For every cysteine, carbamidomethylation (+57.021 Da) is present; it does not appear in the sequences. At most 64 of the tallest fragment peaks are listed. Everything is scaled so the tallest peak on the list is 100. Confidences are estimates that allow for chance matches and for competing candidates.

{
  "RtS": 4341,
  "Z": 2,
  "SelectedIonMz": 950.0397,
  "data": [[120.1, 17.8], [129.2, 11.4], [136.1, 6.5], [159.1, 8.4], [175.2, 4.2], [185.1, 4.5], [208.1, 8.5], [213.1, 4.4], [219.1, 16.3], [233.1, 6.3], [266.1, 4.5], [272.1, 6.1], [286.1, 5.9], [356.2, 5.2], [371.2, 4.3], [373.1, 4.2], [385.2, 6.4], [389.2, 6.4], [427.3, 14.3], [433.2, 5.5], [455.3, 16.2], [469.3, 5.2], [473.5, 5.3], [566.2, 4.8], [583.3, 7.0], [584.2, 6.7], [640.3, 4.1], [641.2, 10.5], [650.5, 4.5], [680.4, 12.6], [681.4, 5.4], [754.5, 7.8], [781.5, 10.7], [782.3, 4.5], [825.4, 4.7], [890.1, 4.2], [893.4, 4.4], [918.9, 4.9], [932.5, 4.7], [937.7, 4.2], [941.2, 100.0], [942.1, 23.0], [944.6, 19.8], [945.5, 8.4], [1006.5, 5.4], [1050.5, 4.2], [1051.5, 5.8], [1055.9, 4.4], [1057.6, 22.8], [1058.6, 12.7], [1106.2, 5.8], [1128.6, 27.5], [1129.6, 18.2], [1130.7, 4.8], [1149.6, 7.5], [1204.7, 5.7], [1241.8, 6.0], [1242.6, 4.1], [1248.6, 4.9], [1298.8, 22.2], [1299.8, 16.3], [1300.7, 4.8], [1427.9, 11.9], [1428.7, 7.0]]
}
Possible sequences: {"QPFVQ(deam)GLALYTPVVLPR": "high, 90%"}
PTMs: deamidation on Q5
Theoretical neutral mass: 1898.0666 Da
Share of listed intensity explained: 65%
From protein: Angiotensinogen (AGT, P01019)
Residues: 212-228
Observed mass: 1898.065 Da
Fragment annotation:
175.2,y1 +R
272.1,y2 +P
385.2,y3 +L
680.4,y6 +PVV
781.5,y7 +T
944.6,y8 +Y
1057.6,y9 +L
1128.6,y10 +A
1241.8,y11 +L
1298.8,y12 +G
1427.9,y13 +Q(deam)
373.1,b3 +QPF
208.1,b2-H2O
356.2,b3-NH3
455.3,b4-NH3
640.3,b6-H2O
641.2,b6-NH3
754.5,b7-NH3
825.4,b8-NH3
941.2,precursor-H2O++
120.1,imm(F)
136.1,imm(Y)
681.4,y6 M+1
782.3,y7 M+1
945.5,y8 M+1
1058.6,y9 M+1
1129.6,y10 M+1
1242.6,y11 M+1
1299.8,y12 M+1
1428.7,y13 M+1

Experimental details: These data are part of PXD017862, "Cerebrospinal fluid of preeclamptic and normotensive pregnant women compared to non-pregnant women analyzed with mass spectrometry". Sample from Homo sapiens. The study asks whether pregnancy-related proteins in cerebrospinal fluid are associated with preeclampsia. CSF collected at spinal anesthesia from preeclamptic women, normotensive pregnant women and non-pregnant women was compared by label-free proteomics. Sample conditions: material: cerebrospinal fluid; clinical group: non-pregnant. Proteins were digested with trypsin. Fragment spectra were generated by HCD and measured on Orbitrap Fusion Lumos. The fragment scans are low resolution (about ±0.5 m/z).